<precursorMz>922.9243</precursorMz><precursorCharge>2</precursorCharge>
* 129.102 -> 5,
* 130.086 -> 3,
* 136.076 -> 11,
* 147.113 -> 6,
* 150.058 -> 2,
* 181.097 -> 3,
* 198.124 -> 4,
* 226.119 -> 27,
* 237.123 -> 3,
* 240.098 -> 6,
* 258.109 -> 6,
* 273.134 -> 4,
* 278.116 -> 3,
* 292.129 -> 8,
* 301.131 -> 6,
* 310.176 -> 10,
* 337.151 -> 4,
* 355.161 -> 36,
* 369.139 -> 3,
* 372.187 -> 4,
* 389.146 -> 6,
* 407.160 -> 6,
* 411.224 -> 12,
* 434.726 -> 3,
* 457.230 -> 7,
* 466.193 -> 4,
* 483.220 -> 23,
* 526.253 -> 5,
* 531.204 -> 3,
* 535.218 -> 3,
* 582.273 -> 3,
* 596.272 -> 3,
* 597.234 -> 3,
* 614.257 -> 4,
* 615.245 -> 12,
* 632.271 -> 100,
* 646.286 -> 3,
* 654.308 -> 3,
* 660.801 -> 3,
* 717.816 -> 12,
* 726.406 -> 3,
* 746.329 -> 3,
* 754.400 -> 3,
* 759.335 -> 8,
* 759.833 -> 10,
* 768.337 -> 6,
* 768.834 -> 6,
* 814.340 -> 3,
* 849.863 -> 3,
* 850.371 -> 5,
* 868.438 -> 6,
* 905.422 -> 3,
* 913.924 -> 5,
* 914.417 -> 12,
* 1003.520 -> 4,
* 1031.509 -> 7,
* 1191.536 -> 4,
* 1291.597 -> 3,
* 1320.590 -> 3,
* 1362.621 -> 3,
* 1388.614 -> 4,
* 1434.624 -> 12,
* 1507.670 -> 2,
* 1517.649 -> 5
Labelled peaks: y1-H2O = 129.10; y1-NH3 = 130.09; immonium Y = 136.08; y1 = 147.11; a2 = 273.13; b2 = 301.13; y2 = 310.18; y3 = 411.22; b7 2+ = 434.73; b3 = 457.23; y4 = 526.25; b9 2+ = 596.27; y10 2+ = 646.29; y5 = 654.31; b11 2+ = 717.82; a6 = 726.41; b6 = 754.40; b12-H2O 2+ = 759.34; b12-NH3 2+ = 759.83; b12 2+ = 768.34; b12 2+ iso1 = 768.83; y6 = 814.34; b13 2+ = 849.86; b13 2+ iso1 = 850.37; b7 = 868.44; precursor-H2O 2+ = 913.92; precursor-NH3 2+ = 914.42; b8 = 1031.51; b9 = 1191.54; y11 = 1388.61; b11 = 1434.62; b12-H2O = 1517.65
Leading candidate: HYRPTVNYC[+57.0215]QDTYK (99%)
Modified residues: carbamidomethylation on C9 | Elemental formula: C81H117N23O25S | Error: +1.6 ppm | Intensity explained: 40% | Residues whose order the peaks leave open: H1-Y2, T5-V6

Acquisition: Digestion protease: trypsin. Acquired with HCD fragmentation.